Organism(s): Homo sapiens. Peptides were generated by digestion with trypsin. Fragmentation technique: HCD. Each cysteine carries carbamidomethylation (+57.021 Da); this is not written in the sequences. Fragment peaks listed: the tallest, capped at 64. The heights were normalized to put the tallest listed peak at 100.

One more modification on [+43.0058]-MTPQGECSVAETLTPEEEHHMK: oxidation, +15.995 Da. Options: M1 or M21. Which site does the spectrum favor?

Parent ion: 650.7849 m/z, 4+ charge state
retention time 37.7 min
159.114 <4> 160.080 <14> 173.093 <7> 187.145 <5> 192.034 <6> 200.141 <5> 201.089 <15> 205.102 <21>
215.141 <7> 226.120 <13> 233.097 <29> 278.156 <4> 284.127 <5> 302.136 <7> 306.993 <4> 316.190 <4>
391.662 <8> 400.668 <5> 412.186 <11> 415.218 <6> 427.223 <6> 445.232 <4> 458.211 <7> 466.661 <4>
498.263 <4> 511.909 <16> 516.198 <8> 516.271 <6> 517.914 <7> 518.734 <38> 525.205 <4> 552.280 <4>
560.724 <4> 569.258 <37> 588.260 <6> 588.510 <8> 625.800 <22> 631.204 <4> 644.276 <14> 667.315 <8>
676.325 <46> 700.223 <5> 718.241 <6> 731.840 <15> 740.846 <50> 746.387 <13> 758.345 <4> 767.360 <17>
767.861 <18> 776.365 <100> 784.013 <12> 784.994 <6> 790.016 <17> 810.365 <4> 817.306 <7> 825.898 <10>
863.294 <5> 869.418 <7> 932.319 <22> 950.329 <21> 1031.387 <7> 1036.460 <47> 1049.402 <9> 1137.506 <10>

For y12^2 at 740.846, y13^2 at 776.365 and y8 at 1036.460, M1 gives a match and placement on M21 gives none. The site of modification is M1; the peptide is [+43.0058]-M[+15.9949]TPQGECSVAETLTPEEEHHMK.

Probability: 99%
Peaks accounted for:
278.156 → y2
415.218 → y3
552.280 → y4
810.365 → y6
1036.460 → y8
518.734 → y8^2
1137.506 → y9
569.258 → y9^2
625.800 → y10^2
676.325 → y11^2
740.846 → y12^2
776.365 → y13^2
517.914 → y13^3
825.898 → y14^2
869.418 → y15^2
950.329 → b8
1049.402 → b9
667.315 → y11-H2O^2
731.840 → y12-H2O^2
767.360 → y13-H2O^2
767.861 → y13-NH3^2
173.093 → internal AE-CO
187.145 → internal TL-CO
201.089 → internal AE
215.141 → internal TL
226.120 → internal PQ
284.127 → internal AET-H2O
302.136 → internal AET
316.190 → internal TLT
412.186 → internal PQGE
445.232 → internal ETLT